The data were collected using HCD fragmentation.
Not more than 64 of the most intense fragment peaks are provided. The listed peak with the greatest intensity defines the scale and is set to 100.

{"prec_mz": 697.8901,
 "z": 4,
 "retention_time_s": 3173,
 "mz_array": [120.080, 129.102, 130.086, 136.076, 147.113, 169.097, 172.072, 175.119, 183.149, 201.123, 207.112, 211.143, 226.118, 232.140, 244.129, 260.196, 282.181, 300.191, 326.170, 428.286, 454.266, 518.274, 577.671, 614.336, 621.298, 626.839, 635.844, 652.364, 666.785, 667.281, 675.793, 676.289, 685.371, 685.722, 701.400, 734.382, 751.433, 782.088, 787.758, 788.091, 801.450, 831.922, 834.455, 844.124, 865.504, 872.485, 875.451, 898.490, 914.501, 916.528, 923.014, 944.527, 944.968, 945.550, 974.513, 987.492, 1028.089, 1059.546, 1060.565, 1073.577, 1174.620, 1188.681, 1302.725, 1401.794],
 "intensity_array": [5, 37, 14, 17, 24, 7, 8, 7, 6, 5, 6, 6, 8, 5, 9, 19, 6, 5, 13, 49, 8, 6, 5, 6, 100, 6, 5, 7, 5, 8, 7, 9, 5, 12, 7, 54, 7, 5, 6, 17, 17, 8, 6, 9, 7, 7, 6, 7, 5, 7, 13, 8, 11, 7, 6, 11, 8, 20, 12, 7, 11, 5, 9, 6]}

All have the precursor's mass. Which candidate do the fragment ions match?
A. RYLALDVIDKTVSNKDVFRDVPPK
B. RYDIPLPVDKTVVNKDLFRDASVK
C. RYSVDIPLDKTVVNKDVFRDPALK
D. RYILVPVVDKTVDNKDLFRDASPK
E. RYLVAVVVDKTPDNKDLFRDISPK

The peptide is RYSVDIPLDKTVVNKDVFRDPALK (C). b and y ions with a match: 3 for A, 1 for B, 19 for C, 2 for D and 1 for E.

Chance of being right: 99%
Ions assigned:
* 621.30 = b5
* 734.38 = b6
* 428.29 = y4
* 129.10 = y1-H2O
* 147.11 = y1
* 1059.55 = b9
* 260.20 = y2
* 801.45 = y14^2+
* 136.08 = immonium Y
* 788.09 = b20^3+ 13C
* 130.09 = y1-NH3
* 326.17 = internal DIP
* 923.01 = y16^2+
* 1060.57 = y9
* 685.72 = y18^3+
* 244.13 = internal DK
* 1302.73 = y11
* 454.27 = internal PLDK
* 1028.09 = y18^2+
* 944.53 = b8
* 945.55 = y8
* 865.50 = y15^2+
* 169.10 = internal PA
* 916.53 = a8
* 701.40 = y12^2+
* 787.76 = b20^3+
* 1401.79 = y12
* 518.27 = internal DVFR
* 282.18 = internal PAL
* 211.14 = internal IP
* 183.15 = internal IP-CO
* 120.08 = immonium F
* 1188.68 = y10
* 201.12 = internal TV
* 635.84 = b11-H2O^2+
* 300.19 = internal TVV
* 685.37 = b12-H2O^2+
* 914.50 = y16-NH3^2+